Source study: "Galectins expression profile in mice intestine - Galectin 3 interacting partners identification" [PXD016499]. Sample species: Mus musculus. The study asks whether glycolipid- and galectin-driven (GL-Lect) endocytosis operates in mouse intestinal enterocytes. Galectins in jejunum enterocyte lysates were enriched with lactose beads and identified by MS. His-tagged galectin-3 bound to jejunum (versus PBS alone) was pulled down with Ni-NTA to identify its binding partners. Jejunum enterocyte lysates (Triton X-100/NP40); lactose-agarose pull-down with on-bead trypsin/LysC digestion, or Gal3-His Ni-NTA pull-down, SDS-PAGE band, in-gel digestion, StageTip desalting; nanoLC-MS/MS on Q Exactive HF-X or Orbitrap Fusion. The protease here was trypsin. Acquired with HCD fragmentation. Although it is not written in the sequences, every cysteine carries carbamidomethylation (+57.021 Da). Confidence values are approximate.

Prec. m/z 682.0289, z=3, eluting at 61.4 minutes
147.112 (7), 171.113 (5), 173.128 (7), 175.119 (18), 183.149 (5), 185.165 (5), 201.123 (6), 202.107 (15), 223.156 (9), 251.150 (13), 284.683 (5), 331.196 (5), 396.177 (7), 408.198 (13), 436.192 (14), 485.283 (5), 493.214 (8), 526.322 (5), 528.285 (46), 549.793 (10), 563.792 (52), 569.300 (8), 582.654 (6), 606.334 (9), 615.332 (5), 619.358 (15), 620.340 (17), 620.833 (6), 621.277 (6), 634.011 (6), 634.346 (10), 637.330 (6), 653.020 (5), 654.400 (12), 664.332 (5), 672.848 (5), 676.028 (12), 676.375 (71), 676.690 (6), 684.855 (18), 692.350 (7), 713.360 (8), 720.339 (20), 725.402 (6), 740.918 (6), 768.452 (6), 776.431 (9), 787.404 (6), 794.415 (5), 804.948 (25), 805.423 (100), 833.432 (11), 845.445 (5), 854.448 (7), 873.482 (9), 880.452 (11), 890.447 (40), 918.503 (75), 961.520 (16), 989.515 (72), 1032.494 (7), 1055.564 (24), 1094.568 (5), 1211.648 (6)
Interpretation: SGGPHGAGVLGVHLEGPFISR
Probability correct: 99%
Chemical formula: C91H142N28O26
Theoretical neutral mass: 2043.0650 Da
Mass error: -0.1 ppm
Cleavages seen: 16 of 20
Protein: N-acetylglucosamine-6-phosphate deacetylase (Amdhd2, Q8JZV7)
Protein positions: 129-149
Species: Mus musculus
Measured neutral mass: 2043.065 Da
Ions assigned: 171.11: internal LG | 173.13: internal IS-CO | 175.12: y1 | 201.12: internal IS | 223.16: internal HL-CO | 251.15: internal HL | 408.20: a5 | 436.19: b5 | 493.21: b6 | 528.29: y9²⁺ | 563.79: b13²⁺ | 569.30: y10-NH3²⁺ | 606.33: y11²⁺ | 619.36: y5 | 620.34: b14²⁺ | 621.28: b8 | 634.01: y19³⁺ | 634.35: y19³⁺ 13C | 653.02: y20³⁺ | 676.03: p-H2O³⁺ | 676.38: y6 | 684.86: b15²⁺ | 692.35: a9 | 713.36: b16²⁺ | 720.34: b9 | 740.92: y14²⁺ | 776.43: y15²⁺ | 787.40: y7-H2O | 804.95: y16²⁺ | 805.42: y7 | 833.43: b10 | 873.48: y17²⁺ | 890.45: b11 | 918.50: y8 | 961.52: a12 | 989.52: b12 | 1055.56: y9 | 1211.65: y11